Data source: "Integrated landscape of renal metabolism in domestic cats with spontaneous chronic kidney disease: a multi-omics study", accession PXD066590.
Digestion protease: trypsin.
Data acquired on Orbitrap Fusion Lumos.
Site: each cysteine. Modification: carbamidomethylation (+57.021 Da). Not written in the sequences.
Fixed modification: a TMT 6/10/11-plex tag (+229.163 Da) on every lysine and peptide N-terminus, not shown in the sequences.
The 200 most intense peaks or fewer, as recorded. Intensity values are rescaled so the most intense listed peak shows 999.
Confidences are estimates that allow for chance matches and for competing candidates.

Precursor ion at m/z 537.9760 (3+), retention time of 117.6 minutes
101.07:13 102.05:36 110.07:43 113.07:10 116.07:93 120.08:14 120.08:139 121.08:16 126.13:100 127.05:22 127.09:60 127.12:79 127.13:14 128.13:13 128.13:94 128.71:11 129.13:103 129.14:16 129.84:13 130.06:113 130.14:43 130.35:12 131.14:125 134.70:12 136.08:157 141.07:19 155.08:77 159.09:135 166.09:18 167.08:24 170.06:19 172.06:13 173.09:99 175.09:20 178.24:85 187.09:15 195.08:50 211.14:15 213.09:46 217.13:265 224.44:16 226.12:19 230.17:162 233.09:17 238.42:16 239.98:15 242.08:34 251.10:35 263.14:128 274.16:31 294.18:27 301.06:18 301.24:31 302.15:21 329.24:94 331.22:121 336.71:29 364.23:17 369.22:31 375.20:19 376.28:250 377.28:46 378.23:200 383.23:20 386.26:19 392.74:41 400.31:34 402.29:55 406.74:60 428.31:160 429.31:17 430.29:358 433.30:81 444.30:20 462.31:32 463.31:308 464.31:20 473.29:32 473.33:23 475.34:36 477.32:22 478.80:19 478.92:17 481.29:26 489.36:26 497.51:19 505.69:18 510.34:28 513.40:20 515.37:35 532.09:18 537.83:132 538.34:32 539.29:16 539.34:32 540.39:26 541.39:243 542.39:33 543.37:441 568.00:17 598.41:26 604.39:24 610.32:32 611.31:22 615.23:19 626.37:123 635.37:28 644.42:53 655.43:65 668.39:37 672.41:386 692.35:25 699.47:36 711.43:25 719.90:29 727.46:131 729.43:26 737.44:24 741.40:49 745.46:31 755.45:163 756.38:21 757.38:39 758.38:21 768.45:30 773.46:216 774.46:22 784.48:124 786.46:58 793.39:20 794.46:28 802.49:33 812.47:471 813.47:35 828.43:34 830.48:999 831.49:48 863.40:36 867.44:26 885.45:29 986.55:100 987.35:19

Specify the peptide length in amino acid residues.
Residue count: 10.

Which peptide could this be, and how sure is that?
VVLWGSDYSK
Certainty: near certain

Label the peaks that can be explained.
376.28 [y(1)] | 463.31 [y(2)] | 626.37 [y(3)] | 741.40 [y(4)] | 828.43 [y(5)] | 885.45 [y(6)] | 329.24 [b(1)] | 428.31 [b(2)] | 541.39 [b(3)] | 986.55 [b(7)] | 867.44 [y(6)-18] | 301.24 [a(1)] | 400.31 [a(2)] | 513.40 [a(3)] | 136.08 [Y immonium] | 159.09 [W immonium] | 230.17 [intact tag] | 126.13 [tag reporter] | 127.12 [tag reporter] | 127.13 [tag reporter] | 128.13 [tag reporter] | 128.13 [tag reporter] | 129.13 [tag reporter] | 129.14 [tag reporter] | 130.14 [tag reporter] | 131.14 [tag reporter] | 377.28 [y(1) 13C] | 429.31 [b(2) 13C] | 464.31 [y(2) 13C] | 542.39 [b(3) 13C]

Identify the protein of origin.
EMAP like 2 (EML2, A0ABI8AKQ9), residues 518 to 527.

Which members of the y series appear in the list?
y1, y2, y3, y4, y5 and y6.